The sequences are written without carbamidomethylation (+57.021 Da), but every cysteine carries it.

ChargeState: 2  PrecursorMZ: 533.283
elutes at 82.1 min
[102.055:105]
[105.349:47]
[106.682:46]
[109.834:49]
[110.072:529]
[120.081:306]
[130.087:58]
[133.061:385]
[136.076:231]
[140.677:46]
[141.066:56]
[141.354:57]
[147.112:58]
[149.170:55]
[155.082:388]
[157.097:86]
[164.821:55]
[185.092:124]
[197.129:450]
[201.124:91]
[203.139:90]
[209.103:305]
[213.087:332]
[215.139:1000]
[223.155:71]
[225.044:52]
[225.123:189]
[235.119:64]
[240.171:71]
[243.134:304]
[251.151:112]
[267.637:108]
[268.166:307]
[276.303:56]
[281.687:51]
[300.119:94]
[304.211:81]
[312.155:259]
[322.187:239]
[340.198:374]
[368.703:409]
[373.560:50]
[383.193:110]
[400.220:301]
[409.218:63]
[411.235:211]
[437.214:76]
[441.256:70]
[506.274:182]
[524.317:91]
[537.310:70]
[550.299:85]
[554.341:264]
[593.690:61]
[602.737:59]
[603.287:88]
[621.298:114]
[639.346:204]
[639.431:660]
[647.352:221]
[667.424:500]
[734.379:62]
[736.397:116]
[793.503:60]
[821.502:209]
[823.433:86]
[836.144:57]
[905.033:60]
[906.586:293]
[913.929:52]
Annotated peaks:
* 203.139 = y2 +LA
* 340.198 = y3 +H
* 411.235 = y4 +A
* 524.317 = y5 +I
* 639.346 = y6 +D
* 736.397 = y7 +P
* 368.703 = y7^2+
* 823.433 = y8 +S
* 243.134 = b2 +EL
* 322.187 = y3-18
* 225.123 = b2-18
* 312.155 = b3-18
* 102.055 = a1
* 215.139 = a2
* 300.119 = internal SPD
* 437.214 = internal DIAH
* 647.352 = internal PDIAHL
* 110.072 = imm(H)
Interpretation: ELSPDIAHLA
Confidence: high
Elemental formula: C47H76N12O16
Cleavages seen: 7 of 9
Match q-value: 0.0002
Protein match: Leucine-rich repeat-containing protein 47 (LRRC47, Q8N1G4)
Position in protein: 193-202
Neutral mass: 1064.551 Da
Termini: one end was not made by the enzyme
Order not fixed by the main ion series: E1-L2, L9-A10

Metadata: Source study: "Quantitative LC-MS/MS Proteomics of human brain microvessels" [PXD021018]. Sample from Homo sapiens. Recorded for this sample: material: brain microvessels; extract: tryptic peptides (FASP). Digestion of the proteins employed trypsin. Instrument: Q Exactive HF (fragmentation by HCD).